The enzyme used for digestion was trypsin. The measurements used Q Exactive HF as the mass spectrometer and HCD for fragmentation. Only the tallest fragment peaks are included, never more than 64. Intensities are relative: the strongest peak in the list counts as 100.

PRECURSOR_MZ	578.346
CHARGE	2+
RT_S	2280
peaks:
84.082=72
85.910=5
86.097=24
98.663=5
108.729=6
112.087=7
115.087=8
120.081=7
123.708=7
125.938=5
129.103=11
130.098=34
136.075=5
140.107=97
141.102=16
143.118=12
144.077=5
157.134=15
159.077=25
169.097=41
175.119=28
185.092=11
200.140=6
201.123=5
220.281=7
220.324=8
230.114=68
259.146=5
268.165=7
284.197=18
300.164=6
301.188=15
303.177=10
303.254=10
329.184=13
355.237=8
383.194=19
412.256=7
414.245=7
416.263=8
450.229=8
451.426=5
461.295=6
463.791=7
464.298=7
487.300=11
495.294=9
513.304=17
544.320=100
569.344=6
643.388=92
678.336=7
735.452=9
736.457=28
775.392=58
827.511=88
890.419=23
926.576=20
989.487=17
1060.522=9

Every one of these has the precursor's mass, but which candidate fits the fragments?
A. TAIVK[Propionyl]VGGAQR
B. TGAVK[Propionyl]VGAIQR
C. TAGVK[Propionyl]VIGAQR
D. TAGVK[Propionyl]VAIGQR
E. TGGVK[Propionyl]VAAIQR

B.

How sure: very likely
Peak identities: 175.12 (y1), 303.18 (y2), 416.26 (y3), 487.30 (y4), 544.32 (y5), 643.39 (y6), 827.51 (y7), 926.58 (y8), 463.79 (y8^2+), 159.08 (b2), 230.11 (b3), 329.18 (b4), 513.30 (b5), 495.29 (b5-H2O), 301.19 (a4), 569.34 (precursor-H2O^2+), 284.20 (int. VK[Propionyl]), 355.24 (int. AVK[Propionyl]), 412.26 (int. GAVK[Propionyl]), 86.10 (Imm-L/I), 112.09 (Imm-R-NH3)